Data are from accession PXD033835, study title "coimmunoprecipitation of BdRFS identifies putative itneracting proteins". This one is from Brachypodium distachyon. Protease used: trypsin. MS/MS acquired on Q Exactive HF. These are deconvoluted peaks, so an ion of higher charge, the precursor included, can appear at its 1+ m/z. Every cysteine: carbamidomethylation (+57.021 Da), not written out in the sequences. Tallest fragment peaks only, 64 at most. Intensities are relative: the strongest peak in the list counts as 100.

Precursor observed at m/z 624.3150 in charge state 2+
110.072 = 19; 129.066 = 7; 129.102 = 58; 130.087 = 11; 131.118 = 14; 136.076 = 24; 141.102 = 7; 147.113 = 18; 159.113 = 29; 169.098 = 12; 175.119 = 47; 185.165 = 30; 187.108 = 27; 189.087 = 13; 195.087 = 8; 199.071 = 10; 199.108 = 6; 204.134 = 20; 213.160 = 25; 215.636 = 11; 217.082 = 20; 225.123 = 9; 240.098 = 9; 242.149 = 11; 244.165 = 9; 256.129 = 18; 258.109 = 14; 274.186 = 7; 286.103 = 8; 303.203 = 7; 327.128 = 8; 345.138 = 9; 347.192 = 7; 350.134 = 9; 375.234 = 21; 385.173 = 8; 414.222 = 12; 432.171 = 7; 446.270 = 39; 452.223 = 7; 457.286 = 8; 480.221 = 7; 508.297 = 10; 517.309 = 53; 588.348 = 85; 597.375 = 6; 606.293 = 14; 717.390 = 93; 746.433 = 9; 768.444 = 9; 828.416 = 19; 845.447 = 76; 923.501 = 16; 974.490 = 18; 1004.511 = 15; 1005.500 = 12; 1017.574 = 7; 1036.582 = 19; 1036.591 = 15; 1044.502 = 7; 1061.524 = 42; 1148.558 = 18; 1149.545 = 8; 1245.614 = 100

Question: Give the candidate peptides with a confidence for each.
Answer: VSSEQEAAATVR
Certainty: 99%
Not ruled out: none found

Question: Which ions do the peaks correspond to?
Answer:
159.113 → a2
169.098 → b2-18
175.119 → y1
187.108 → b2
189.087 → int(SE-28)
199.071 → int(SE-18)
217.082 → int(SE)
240.098 → int(EQ-18)
256.129 → b3-18
258.109 → int(EQ)
274.186 → y2
327.128 → int(SEQ-18)
345.138 → int(SEQ)
375.234 → y3
385.173 → b4-18
414.222 → y8-18^2
432.171 → int(SSEQ)
446.270 → y4
517.309 → y5
588.348 → y6
717.390 → y7
828.416 → y8-17
845.447 → y8
974.490 → y9
1044.502 → y10-17
1061.524 → y10
1148.558 → y11

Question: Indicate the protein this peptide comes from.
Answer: Delta-aminolevulinic acid dehydratase (LOC100843029, I1GKA8), residues 46 to 57.

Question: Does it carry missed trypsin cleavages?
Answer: There are none.

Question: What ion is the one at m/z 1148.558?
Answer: It is y11 at m/z 1148.558: the last 11 residues (SSEQEAAATVR), charge 1+.